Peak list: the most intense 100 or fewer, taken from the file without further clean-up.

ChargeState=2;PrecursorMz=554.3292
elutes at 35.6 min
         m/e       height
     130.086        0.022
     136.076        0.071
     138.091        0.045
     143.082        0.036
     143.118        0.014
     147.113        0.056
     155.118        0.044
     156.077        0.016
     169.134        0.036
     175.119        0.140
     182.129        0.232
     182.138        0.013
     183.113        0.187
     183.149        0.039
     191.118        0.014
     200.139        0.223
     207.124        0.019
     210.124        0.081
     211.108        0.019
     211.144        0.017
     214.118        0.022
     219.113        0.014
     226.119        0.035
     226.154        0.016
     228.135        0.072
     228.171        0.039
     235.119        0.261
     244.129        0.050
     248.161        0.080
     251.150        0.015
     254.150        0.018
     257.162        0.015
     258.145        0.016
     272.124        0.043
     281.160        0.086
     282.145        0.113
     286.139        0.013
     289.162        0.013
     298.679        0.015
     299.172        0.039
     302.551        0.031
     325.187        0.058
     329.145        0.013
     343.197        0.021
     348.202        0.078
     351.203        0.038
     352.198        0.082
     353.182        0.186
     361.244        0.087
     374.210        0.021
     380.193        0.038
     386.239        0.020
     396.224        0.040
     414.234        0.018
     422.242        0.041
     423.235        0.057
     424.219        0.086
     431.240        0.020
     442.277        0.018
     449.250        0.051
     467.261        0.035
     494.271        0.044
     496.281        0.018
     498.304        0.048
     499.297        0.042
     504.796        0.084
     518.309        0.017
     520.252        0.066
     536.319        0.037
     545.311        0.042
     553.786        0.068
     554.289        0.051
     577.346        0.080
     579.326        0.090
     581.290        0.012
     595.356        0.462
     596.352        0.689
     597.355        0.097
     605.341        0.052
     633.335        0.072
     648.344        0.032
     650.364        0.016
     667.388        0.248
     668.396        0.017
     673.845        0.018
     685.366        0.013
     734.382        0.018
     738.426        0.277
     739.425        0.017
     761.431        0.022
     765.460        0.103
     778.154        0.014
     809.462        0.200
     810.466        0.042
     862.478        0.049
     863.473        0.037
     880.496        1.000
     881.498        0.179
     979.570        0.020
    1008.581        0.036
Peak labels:
147.113: y1
248.161: y2
361.244: y3
498.304: y4
595.356: y5
765.460: y7
880.496: y8
1008.581: y9
504.796: y9(2+)
228.171: b2
343.197: b3
374.210: b7(2+)
130.086: y1-NH3
577.346: y5-H2O
862.478: y8-H2O
211.144: b2-NH3
325.187: b3-H2O
496.281: b5-NH3
422.242: b8-NH3(2+)
286.139: int DGI
348.202: int IPH
352.198: int HLT
414.234: int KDGI
449.250: int PHLT
881.498: y8+i
Best hit: VKDGIPHLTK (prob. 0.99)
Modifications: none
Calculated monoisotopic mass: 1106.6448 Da
Matched intensity: 35%
Bond coverage: 8 of 9
Protein: D-3-phosphoglycerate dehydrogenase (KK1_008047, A0A151U7Q0)
Protein positions: 497-506
Precursor neutral mass: 1106.644 Da

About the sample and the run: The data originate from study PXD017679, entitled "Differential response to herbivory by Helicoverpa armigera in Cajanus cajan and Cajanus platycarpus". Sample organism: Cajanus cajan. Experimental condition: material: leaf. Proteolysis was carried out with trypsin. MS/MS acquired on Q Exactive HF.